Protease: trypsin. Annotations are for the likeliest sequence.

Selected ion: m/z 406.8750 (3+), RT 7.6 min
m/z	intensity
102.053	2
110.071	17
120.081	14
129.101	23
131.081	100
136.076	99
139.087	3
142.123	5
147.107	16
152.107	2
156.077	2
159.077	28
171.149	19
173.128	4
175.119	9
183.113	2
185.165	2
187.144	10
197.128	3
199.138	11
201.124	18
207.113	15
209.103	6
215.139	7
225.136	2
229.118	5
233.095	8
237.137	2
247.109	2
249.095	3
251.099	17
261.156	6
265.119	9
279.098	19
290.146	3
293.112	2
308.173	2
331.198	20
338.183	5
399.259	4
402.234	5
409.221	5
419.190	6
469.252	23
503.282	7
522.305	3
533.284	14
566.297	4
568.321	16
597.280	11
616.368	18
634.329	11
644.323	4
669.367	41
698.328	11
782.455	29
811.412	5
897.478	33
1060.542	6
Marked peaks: 131.081 is y2^2, 136.076 is imm(Y), 669.367 is y6, 897.478 is y8, 782.455 is y7, 159.077 is b2, 469.252 is y4, 129.101 is y1-H2O, 279.098 is internal-YD, 201.124 is internal-TV, 110.071 is imm(H), 568.321 is y5, 187.144 is internal-LT-CO, 215.139 is internal-LT, 1060.542 is y9, 261.156 is y2, 209.103 is internal-HA, 229.118 is internal-DL, 338.183 is internal-TVH, 409.221 is internal-TVHA, 566.297 is y10^2, 173.128 is internal-TV-CO, 197.128 is internal-LT-H2O, 308.173 is internal-VHA, 237.137 is internal-VH, 183.113 is internal-TV-H2O
Top hit: SAYDLTVHANK 99%
Formula: C53H83N15O18; Mass error: -0.7 ppm; Intensity explained: 66%; Observed mass: 1217.603 Da; Order taken from the database: H8-A9, N10-K11
Likely interfering peptide: VVITAPSK, charge 2, m/z 407.75; its peaks: 331.198 is y3, 402.234 is y4, 503.282 is y5, 616.368 is y6